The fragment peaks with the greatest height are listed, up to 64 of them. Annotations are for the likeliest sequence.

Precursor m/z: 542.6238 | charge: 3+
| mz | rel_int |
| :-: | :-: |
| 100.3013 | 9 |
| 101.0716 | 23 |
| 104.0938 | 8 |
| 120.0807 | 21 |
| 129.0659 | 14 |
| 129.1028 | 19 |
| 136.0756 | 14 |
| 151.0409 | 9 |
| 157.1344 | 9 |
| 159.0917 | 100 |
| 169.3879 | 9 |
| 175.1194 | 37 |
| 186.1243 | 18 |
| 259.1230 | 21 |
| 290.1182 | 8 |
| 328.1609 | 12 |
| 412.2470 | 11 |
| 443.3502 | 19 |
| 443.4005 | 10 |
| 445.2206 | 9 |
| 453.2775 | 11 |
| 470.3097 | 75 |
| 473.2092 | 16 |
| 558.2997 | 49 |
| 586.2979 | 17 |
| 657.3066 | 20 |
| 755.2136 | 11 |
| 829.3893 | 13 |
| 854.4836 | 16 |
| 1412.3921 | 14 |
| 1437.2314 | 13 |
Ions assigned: 175.1194: y_1 | 470.3097: y_4 | 854.4836: y_8 | 473.2092: b_5 | 586.2979: b_6 | 829.3893: b_8 | 453.2775: y_4-NH3 | 558.2997: a_6 | 129.0659: internal GA | 328.1609: internal AQQ | 101.0716: Imm-Q | 159.0917: Imm-W
Candidate peptides:
* RGDGSIWGAQQPVVR, 90%
Calculated monoisotopic mass: 1624.8434 Da | Share of listed intensity explained: 61% | Bond coverage: 6 of 14 | Measured neutral mass: 1624.850 Da | Order not fixed by the main ion series: R1-S5, A9-Q11, P12-V14

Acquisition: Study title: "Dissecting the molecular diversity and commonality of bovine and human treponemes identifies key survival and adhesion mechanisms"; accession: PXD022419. Protease used: trypsin. Run on Q Exactive.